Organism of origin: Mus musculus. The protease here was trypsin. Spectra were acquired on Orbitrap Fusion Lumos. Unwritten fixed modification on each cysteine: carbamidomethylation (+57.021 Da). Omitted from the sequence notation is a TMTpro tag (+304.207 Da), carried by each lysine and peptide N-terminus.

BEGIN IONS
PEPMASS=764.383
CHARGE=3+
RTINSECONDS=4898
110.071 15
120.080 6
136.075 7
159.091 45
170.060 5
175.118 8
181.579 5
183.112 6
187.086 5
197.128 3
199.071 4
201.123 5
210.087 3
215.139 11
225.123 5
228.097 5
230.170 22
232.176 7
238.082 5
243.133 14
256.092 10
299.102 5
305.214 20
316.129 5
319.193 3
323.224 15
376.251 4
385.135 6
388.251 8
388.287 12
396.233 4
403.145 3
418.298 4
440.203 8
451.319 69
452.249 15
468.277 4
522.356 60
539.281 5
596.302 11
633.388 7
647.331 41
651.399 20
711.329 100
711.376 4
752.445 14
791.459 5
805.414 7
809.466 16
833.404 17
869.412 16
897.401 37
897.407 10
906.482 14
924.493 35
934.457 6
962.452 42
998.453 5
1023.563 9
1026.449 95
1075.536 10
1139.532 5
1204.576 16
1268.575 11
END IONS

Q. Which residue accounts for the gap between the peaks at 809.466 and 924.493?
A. The two peaks differ by 115.027; this matches asparagine (N) with deamidation, residue mass 115.027.

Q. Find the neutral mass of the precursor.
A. Neutral mass = 3 × (m/z − 1.00728) = 2290.127 Da.

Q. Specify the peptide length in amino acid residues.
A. Residues: 15.

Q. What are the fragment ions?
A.
451.319: y1 +K
522.356: y2 +A
651.399: y3 +E
752.445: y4 +T
809.466: y5 +G
924.493: y6 +N[+0.9840]
1023.563: y7 +V
452.249: b1 +M[+15.9949]
539.281: b2 +S
596.302: b3 +G
711.329: b4 +D
897.407: b5 +W
1026.449: b6 +E
1139.532: b7 +L
1268.575: b8 +E
633.388: y3-H2O
791.459: y5-H2O
396.233: y5-H2O^2
906.482: y6-H2O
647.331: b4-CH4SO
833.404: b5-CH4SO
962.452: b6-CH4SO
1075.536: b7-CH4SO
1204.576: b8-CH4SO
869.412: a5
998.453: a6
215.139: EL-CO internal
225.123: EL-H2O internal
243.133: EL internal
316.129: WE internal
403.145: N[+0.9840]GTE internal
159.091: imm W
305.214: intact tag

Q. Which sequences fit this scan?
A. M[+15.9949]SGDWELEVN[+0.9840]GTEAK, 99%

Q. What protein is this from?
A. Complement component 1 Q subcomponent-binding protein, mitochondrial (C1qbp, O35658), residues 102 to 116.

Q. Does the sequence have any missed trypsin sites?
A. No missed sites.